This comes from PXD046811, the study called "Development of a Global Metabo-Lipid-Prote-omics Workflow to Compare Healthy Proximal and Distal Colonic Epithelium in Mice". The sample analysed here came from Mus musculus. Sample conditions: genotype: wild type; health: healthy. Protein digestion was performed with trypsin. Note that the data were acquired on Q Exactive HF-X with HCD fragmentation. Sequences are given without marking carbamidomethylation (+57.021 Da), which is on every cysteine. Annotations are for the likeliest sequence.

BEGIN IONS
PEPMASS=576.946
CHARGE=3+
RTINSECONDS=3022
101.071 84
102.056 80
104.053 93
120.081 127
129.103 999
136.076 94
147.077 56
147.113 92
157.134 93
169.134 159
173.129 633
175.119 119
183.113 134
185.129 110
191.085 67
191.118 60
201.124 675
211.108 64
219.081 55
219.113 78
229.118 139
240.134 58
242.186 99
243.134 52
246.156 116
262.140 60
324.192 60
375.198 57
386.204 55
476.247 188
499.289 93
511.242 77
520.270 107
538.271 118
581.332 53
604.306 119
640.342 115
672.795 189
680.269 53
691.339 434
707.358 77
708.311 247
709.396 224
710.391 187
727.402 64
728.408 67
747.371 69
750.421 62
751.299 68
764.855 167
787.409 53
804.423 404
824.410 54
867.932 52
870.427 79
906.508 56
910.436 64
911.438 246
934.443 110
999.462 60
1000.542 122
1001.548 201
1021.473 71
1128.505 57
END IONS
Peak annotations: y1 +K (147.113), y2 +D (262.140), y6 (707.358), y7 +Y (870.427), y8 +E (999.462), y9 +E (1128.505), y11 2+ +SE (672.795), y12 2+ +A (708.311), y13 2+ +I (764.855), b2 +SL (201.124), y1-H2O (129.103), b2-H2O (183.113), a2 (173.129), imm(E) (102.056), imm(Y) (136.076)
Top candidate: SLIASEEEYSTKEDK, high, 99%
Mods: none | Formula: C73H117N17O31 | Cleavages seen: 9 of 14 | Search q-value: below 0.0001 | Organism: Mus musculus | Observed mass: 1727.816 Da | Order not shown by the fragments: S1-L2, S5-E6, S10-E13